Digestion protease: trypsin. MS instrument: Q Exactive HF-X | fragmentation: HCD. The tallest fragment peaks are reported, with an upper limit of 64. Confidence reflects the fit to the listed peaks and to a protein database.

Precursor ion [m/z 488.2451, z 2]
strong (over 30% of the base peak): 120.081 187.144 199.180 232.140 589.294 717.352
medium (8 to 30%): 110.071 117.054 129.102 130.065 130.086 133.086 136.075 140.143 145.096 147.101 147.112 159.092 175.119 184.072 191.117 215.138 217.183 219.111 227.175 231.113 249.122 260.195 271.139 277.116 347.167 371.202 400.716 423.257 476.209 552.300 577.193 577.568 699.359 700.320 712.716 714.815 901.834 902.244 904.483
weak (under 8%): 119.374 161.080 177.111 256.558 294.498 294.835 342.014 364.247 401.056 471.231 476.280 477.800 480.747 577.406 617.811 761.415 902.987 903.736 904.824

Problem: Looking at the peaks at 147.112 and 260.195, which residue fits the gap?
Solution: The gap amounts to 113.083; the matching residue is leucine or isoleucine (L/I) at residue mass 113.084.

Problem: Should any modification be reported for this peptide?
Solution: No, none to report.

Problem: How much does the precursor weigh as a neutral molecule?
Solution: (m/z − 1.00728) × 2 = 974.476 Da.

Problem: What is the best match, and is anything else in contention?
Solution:
#1 EFFEYLK - 98%

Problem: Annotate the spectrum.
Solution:
imm(F) 120.081
y1-18 129.102
y1 147.112
b2 277.116
a2 249.122
y5 699.359
y1-17 130.086
imm(Y) 136.075
y2 260.195
y3 423.257
y4 552.300

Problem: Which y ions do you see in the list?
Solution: y1, y2, y3, y4 and y5.